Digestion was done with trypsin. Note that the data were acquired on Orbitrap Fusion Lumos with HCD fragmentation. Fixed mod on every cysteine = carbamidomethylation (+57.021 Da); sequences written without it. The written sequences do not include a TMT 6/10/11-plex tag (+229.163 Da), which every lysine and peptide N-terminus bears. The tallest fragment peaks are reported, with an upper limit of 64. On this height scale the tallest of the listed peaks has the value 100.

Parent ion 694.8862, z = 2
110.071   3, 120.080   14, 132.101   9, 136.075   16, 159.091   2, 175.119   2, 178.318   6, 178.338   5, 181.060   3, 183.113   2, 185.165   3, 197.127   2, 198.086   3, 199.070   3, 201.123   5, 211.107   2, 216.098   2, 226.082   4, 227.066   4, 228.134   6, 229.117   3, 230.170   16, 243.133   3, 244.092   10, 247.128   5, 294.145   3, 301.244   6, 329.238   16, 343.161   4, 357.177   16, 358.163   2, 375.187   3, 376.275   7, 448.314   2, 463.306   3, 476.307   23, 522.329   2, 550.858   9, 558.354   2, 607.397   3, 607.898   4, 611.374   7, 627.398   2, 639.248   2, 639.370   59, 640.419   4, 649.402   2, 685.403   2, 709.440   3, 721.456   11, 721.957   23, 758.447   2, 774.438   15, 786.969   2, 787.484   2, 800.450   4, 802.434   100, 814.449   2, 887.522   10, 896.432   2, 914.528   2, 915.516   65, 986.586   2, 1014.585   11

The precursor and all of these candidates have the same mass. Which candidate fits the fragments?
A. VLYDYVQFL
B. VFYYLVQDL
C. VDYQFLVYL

B (VFYYLVQDL). A count of matched b and y ions gives 2 for A, 9 for B and 2 for C.

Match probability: 0.99
Matched peaks:
  802.43 b4
  915.52 b5
  639.37 b3
  476.31 b2
  136.08 Imm-Y
  230.17 cleaved tag
  329.24 b1
  357.18 y3-18
  774.44 a4
  120.08 Imm-F
  1014.59 b6
  887.52 a5
  244.09 int. QD
  132.10 y1
  611.37 a3
  228.13 int. VQ
  301.24 a1
  247.13 y2
  343.16 int. VQD
  229.12 y2-18
  375.19 y3
  986.59 a6
  896.43 y7-17
  358.16 y3-17
  216.10 int. QD-28
  448.31 a2